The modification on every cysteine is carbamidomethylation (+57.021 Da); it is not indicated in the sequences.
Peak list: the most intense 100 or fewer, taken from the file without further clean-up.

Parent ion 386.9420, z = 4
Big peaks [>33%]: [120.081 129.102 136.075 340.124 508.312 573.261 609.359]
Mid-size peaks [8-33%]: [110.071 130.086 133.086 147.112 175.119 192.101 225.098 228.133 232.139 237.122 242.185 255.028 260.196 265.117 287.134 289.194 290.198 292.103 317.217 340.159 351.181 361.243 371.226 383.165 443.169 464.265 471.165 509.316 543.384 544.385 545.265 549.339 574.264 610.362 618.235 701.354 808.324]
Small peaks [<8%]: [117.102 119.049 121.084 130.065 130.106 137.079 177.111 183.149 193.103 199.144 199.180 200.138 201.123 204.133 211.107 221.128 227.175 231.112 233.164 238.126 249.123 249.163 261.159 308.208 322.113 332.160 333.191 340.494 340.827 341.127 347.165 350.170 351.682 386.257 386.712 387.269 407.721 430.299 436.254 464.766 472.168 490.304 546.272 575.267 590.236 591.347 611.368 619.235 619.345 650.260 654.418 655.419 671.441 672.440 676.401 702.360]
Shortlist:
1. HSDMFLLKPEDGR [0.99]
Calculated mass: 1543.7453 Da
Precursor error: -4.1 ppm
Source protein: Kelch domain-containing protein 4 (KLHDC4, Q8TBB5)
Protein positions: 265-277
Protein's organism: Homo sapiens
Observed mass: 1543.739 Da
Order taken from the database: H1-S2, P9-E10
Peak assignments: 573.261 y5; 120.081 imm(F); 340.124 b3; 471.165 b4; 574.264 y5 isotope; 232.139 y2; 110.071 imm(H); 351.181 y6²⁺; 701.354 y6; 287.134 y5²⁺; 225.098 b2; 618.235 b5; 443.169 a4; 175.119 y1; 464.265 y8²⁺; 472.168 b4 isotope; 121.084 imm(F) isotope; 464.766 y8²⁺ isotope; 347.165 y3; 322.113 b3-H2O; 590.236 a5; 702.360 y6 isotope; 619.235 b5 isotope; 407.721 y7²⁺; 351.682 y6²⁺ isotope; 575.267 y5 2nd isotope

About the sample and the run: This one is from Homo sapiens. The protease used was trypsin. Method used for fragmentation: HCD.